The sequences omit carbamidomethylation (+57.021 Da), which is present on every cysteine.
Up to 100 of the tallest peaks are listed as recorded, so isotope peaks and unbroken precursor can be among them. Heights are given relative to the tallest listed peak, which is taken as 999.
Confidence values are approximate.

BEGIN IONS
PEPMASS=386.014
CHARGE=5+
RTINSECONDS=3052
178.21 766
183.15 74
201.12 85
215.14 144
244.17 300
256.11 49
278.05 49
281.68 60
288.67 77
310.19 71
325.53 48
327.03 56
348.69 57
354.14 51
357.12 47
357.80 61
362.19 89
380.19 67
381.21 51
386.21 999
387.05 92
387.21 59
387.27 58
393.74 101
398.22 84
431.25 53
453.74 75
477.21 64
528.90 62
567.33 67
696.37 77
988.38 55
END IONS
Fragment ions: 215.14 -> a2, 244.17 -> y2, 348.69 -> y6(2+), 354.14 -> int(EHS), 380.19 -> int(ELH), 398.22 -> y7(2+), 453.74 -> y8-H2O(2+), 567.33 -> y5, 696.37 -> y6
Call: IELHGK[GG]PIEVEHSVPK
Certainty: 90%
Mods: a diglycine remnant of ubiquitin on K6; Theoretical neutral mass: 1925.0371 Da; Explained intensity: 23%; Cleavages seen: 4 of 15; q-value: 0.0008; Protein: Insulin-like growth factor 2 mRNA-binding protein 3 (IGF2BP3, O00425); Location: 61-76; Residues whose order the peaks leave open: I1-E9, H12-V14, P15-K16

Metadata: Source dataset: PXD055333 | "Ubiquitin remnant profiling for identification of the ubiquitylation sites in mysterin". The sample analysed here came from Homo sapiens. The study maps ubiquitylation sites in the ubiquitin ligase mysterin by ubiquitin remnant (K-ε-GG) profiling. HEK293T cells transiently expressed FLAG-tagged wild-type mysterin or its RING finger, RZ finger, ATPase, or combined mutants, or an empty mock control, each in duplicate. Recorded for this sample: strain: HEK293T; material: cells; genotype: mysterin RZ finger mutant (H4509A) overexpression; extract: K-ε-GG ubiquitin remnant peptide enrichment. Digest: trypsin. Instrument used: Orbitrap Fusion Lumos. Fragmentation used: HCD.